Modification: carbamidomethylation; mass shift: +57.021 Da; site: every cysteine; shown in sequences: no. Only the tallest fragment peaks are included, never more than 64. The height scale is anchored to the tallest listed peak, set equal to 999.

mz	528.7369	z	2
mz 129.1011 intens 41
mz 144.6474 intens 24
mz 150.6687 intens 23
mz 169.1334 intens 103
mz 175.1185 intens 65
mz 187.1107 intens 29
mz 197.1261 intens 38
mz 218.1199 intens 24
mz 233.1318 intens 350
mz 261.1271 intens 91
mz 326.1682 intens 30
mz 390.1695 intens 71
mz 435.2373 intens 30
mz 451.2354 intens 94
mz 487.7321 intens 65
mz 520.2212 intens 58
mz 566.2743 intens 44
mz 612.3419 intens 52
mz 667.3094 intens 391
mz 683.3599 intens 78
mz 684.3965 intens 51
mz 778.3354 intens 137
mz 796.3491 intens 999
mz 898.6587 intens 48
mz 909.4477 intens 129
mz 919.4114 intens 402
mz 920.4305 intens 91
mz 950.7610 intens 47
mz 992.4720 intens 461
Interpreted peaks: 175.1185 = y_1; 233.1318 = a_2; 261.1271 = b_2; 390.1695 = b_3; 451.2354 = y_3; 520.2212 = p-NH3 2+; 667.3094 = y_5; 778.3354 = y_6-H2O; 796.3491 = y_6; 909.4477 = y_7
What it could be:
* M(+15.99)IESEFER (confidence 99%)
Formula: C44H69N11O17S
Calculated mass: 1055.4594 Da
Share of listed intensity explained: 59%

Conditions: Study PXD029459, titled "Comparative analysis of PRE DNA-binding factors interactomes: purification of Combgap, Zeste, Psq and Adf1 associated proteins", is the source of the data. The sample material stems from Drosophila melanogaster. Sample details: strain: S2 cells; material: nuclear extract; extract: immunoprecipitation eluate. Cleavage enzyme: trypsin. The instrument in this experiment was Orbitrap Fusion Lumos.